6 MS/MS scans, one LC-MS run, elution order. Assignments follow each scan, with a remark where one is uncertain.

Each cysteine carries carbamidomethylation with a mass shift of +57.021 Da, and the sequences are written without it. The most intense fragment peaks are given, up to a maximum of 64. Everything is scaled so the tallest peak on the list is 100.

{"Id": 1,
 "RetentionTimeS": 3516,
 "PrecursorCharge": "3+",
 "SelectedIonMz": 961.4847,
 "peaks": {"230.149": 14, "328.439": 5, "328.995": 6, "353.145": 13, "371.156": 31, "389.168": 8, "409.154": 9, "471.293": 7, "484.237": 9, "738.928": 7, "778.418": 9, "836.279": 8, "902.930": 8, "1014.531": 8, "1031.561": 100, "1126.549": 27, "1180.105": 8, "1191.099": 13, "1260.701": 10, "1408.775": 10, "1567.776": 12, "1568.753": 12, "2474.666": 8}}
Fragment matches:
- internal TK, 230.149
- b_4-H2O, 371.156
- b_4, 389.168
- internal CFT, 409.154
- b_5-H2O, 484.237
- y_6, 778.418
- y_9-NH3, 1014.531
- y_9, 1031.561
- y_20++, 1126.549
- y_11, 1260.701
- y_13, 1567.776
First choice: ESATIKPNESASVCFTKPGVVNYNLR with an M+1 precursor
Probability correct: 0.60

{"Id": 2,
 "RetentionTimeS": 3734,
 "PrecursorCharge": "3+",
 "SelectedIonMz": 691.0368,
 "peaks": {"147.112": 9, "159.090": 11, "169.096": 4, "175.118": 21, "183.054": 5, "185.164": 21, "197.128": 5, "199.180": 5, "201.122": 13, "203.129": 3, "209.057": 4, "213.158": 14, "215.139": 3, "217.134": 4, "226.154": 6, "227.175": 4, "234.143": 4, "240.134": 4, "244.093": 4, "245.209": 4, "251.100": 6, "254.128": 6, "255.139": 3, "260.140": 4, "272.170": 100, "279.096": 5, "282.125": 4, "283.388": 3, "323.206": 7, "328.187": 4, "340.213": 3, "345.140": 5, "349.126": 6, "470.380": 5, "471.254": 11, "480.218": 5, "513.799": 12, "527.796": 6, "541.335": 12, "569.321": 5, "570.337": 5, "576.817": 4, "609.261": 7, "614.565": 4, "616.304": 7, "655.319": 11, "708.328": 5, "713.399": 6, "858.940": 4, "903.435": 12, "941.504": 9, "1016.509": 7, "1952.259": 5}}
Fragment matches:
- immonium W, 159.090
- y_1, 175.118
- internal II-CO, 199.180
- a_2, 215.139
- internal II, 227.175
- internal QD, 244.093
- y_2, 272.170
- internal TQD, 345.140
- b_8++, 471.254
- b_9++, 527.796
- y_5, 616.304
- b_6, 713.399
- y_7, 903.435
- b_8, 941.504
- y_8, 1016.509
First choice: ELRGEKIDIITWTQDPR with an M+1 precursor
Probability correct: 0.90
Bonds covered: 7 of 16 | Protein match: Transcription termination/antitermination protein NusA (nusA, A0A0K2GIS2)

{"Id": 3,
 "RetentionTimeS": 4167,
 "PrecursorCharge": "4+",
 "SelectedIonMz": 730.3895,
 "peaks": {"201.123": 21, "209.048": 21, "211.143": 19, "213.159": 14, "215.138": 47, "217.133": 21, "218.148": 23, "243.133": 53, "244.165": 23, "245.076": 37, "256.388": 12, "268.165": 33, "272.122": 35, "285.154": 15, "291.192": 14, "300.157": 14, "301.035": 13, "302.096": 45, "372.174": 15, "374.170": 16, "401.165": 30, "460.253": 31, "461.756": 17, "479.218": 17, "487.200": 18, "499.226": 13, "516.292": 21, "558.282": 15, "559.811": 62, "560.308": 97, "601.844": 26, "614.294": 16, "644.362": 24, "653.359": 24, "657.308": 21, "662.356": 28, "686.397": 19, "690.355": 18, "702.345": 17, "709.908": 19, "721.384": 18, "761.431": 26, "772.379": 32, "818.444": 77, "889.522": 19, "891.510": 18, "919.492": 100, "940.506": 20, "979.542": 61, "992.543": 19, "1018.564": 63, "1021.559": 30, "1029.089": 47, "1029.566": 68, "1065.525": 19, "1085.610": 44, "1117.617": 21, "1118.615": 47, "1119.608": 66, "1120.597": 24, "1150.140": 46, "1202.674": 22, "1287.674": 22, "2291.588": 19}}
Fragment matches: none made
First choice: no reliable match

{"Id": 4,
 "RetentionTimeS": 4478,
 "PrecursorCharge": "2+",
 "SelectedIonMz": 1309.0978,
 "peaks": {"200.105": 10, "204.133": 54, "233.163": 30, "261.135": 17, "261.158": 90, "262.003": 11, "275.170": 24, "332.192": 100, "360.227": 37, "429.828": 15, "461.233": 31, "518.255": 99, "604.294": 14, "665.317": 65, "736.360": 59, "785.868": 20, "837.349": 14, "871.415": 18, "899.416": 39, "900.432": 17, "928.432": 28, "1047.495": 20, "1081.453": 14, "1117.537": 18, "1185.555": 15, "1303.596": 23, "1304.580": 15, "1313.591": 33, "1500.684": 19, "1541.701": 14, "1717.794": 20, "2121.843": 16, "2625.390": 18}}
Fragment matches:
- internal AQ, 200.105
- y_2, 204.133
- a_2, 233.163
- b_2, 261.158
- y_3, 275.170
- y_4, 332.192
- b_3, 360.227
- y_5, 461.233
- y_6, 518.255
- y_7, 665.317
- y_8, 736.360
- b_7, 871.415
- y_9, 899.416
- a_8, 900.432
- b_8, 928.432
- y_11, 1117.537
- b_11, 1185.555
- b_12, 1313.591
- y_16-NH3, 1541.701
First choice: FLVVCDHGEGAQGQAFYAFGEGAGK with an M+2 precursor
Probability correct: 0.65
Also possible: FLVVCDHGEGAQGQ(+0.98)AFYAFGEGAGK with an M+1 precursor [0.30]
Protein match: Putative 2,3-bisphosphoglycerate-independent phosphoglycerate mutase (apgM, A0A0K2GIS0)

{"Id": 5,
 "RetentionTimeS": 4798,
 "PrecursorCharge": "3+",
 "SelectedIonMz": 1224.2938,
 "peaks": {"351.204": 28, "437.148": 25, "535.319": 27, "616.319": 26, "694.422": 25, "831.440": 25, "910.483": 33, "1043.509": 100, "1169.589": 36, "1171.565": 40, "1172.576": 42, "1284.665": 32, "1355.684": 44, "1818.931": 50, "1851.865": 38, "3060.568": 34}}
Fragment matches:
- internal VPGP, 351.204
- internal PGPVLA, 535.319
- y_8, 831.440
- y_10, 1043.509
- y_11, 1171.565
- y_11 isotope, 1172.576
- y_12, 1284.665
- y_13, 1355.684
First choice: GALPAGTN(+0.98)GSAGSRPLSDAAVPGPVLAIQPDETAVQAGR with an M+1 precursor
Probability correct: 0.55

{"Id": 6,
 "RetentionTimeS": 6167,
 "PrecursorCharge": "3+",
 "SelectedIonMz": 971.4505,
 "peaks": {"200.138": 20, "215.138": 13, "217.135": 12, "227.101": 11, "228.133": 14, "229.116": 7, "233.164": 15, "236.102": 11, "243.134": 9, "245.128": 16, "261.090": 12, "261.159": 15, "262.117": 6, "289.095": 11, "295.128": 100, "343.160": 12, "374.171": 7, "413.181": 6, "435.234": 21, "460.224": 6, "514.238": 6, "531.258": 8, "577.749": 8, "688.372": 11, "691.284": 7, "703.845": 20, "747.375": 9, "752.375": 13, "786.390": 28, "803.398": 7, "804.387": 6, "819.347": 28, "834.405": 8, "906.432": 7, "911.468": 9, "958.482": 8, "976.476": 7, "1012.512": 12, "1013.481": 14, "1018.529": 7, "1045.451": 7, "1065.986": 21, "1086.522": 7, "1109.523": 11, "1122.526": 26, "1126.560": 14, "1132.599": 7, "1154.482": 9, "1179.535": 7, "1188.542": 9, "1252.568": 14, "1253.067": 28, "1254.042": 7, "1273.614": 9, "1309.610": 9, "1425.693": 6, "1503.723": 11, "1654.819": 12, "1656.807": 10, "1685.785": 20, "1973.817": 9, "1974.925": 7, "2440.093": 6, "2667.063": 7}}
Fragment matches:
- b_2, 200.138
- y_2, 295.128
- internal LME, 374.171
- internal PEW, 413.181
- b_4, 460.224
- b_5-NH3, 514.238
- b_5, 531.258
- b_6, 691.284
- b_7, 819.347
- b_9, 1045.451
- b_17++, 1065.986
- b_18++, 1122.526
- b_19-NH3++, 1179.535
- b_20++, 1252.568
- b_20++ isotope, 1253.067
- y_10-H2O, 1273.614
First choice: AKMEACQPEWFIERPEQLMEIFE with an M+1 precursor
Probability correct: 0.90
Bonds covered: 10 of 22 | Protein match: phosphoglycolate phosphatase (NITMOv2_4604, A0A0K2GJ61)

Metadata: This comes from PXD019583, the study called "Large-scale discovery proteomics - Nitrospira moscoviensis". Source organism: Nitrospira moscoviensis. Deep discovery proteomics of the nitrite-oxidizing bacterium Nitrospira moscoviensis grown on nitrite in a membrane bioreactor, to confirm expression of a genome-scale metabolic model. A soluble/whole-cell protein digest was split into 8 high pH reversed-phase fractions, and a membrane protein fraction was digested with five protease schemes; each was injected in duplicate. Recorded for this sample: run type: fraction series; strain: M-1; genome: NZ_CP011801.1; material: cells; medium: NOB mineral salts medium with nitrite; setting: membrane bioreactor, steady state; extract: soluble protein fraction, high pH reversed-phase fractionated; fraction: high pH fraction 6. Proteins were proteolysed with trypsin. These spectra were measured on Q Exactive.